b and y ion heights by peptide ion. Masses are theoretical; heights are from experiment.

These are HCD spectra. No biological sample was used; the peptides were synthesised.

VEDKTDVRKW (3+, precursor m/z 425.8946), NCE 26
205.097 2 y(1)
229.118 11 b(2)
294.684 100 y(4)^2
333.192 1 y(2)
344.145 2 b(3)
402.722 3 y(6)^2
466.769 14 y(7)^2
472.240 2 b(4)
489.293 2 y(3)
524.283 58 y(8)^2
536.293 3 b(9)^2
588.362 5 y(4)
588.804 64 y(9)^2
688.315 19 b(6)
703.389 3 y(5)
804.436 6 y(6)

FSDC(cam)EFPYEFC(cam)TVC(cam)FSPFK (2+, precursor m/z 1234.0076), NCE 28
147.113 3 y(1)
235.108 1 b(2)
350.135 8 b(3)
391.234 33 y(3)
478.266 27 y(4)
510.165 14 b(4)
639.208 60 b(5)
785.365 48 y(6)
786.276 69 b(6)
841.373 23 y(13)^2
883.329 6 b(7)
884.433 9 y(7)
914.907 32 y(14)^2
985.481 16 y(8)
1046.392 9 b(8)
1059.444 2 y(16)^2
1145.512 33 y(9)
1175.435 15 b(9)
1292.580 49 y(10)
1322.503 6 b(10)
1421.623 21 y(11)
1584.686 8 y(12)
1681.739 100 y(13)
1828.807 7 y(14)

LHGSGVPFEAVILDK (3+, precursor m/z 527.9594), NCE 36
147.113 12 y(1)
251.150 21 b(2)
262.140 26 y(2)
308.172 5 b(3)
324.677 7 b(7)^2
375.224 32 y(3)
452.225 17 b(5)
462.732 1 b(9)^2
488.308 22 y(4)
516.292 7 y(9)^2
551.294 100 b(6)
587.376 11 y(5)
648.346 1 b(7)
658.413 19 y(6)
787.456 20 y(7)
795.415 7 b(8)
924.457 2 b(9)
934.524 12 y(8)
995.495 2 b(10)
1031.577 2 y(9)

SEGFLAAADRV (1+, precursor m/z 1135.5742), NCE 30
274.103 8 b(3)
274.187 100 y(2)
389.214 8 y(3)
421.172 13 b(4)
460.251 7 y(4)
531.289 7 y(5)
534.256 6 b(5)
602.326 8 y(6)
605.293 9 b(6)
676.330 5 b(7)
715.410 5 y(7)
747.367 5 b(8)
919.500 59 y(9)
1018.495 20 b(10)

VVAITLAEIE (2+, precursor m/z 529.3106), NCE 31
148.060 100 y(1)
199.144 24 b(2)
261.145 57 y(2)
270.181 20 b(3)
383.265 8 b(4)
390.187 5 y(3)
484.313 18 b(5)
597.397 16 b(6)
668.434 44 b(7)
797.477 14 b(8)

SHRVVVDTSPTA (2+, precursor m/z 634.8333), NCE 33
191.103 17 y(2)
225.098 5 b(2)
288.155 100 y(3)
375.187 9 y(4)
381.199 7 b(3)
397.219 7 b(7)^2
447.743 9 b(8)^2
480.268 3 b(4)
491.259 12 b(9)^2
539.786 3 b(10)^2
579.336 13 b(5)
590.309 5 b(11)^2
678.405 18 b(6)
793.432 34 b(7)
894.479 15 b(8)
981.511 79 b(9)
1044.568 3 y(10)